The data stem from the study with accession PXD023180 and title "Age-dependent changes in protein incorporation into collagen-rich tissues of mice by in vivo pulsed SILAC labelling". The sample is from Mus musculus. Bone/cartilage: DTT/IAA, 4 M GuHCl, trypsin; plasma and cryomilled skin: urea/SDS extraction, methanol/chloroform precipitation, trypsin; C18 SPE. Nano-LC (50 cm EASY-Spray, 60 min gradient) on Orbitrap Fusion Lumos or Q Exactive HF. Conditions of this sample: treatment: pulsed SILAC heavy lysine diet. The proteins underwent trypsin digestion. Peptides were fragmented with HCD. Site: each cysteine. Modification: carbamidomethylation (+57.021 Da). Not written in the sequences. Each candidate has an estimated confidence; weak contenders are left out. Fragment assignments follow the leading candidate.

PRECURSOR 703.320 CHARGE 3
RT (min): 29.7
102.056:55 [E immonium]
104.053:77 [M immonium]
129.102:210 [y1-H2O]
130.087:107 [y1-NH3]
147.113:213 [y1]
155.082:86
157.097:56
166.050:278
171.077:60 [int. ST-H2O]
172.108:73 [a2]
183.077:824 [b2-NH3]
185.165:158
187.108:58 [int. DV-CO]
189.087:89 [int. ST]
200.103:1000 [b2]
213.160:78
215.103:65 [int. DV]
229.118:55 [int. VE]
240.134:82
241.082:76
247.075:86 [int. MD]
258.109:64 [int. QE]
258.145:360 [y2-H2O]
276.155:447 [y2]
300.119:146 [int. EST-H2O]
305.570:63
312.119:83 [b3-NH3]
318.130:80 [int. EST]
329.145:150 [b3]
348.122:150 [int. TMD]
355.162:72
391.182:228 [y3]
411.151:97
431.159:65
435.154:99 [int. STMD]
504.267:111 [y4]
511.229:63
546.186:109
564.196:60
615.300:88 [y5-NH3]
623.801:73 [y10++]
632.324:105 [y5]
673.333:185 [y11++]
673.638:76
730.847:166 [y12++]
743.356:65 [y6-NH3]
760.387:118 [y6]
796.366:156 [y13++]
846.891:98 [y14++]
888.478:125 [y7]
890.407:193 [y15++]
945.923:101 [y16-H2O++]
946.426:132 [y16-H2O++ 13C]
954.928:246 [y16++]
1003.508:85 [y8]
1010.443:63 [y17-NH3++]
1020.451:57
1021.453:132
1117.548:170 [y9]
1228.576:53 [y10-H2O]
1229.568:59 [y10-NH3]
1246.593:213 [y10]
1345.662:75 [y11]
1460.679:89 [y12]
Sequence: AQESTMDVENDKQQLDEK (confident)
Formula: C84H138N24O37S; Calculated monoisotopic mass: 2106.9375 Da; Share of listed intensity explained: 82%; Cleavages seen: 16 of 17; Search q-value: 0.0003; Protein: Myosin-1 (Myh1, Q5SX40); Location: 1069-1086; Neutral mass: 2106.938 Da; Cleavage: one end was not made by the enzyme; Stretches of unproven order: A1-Q2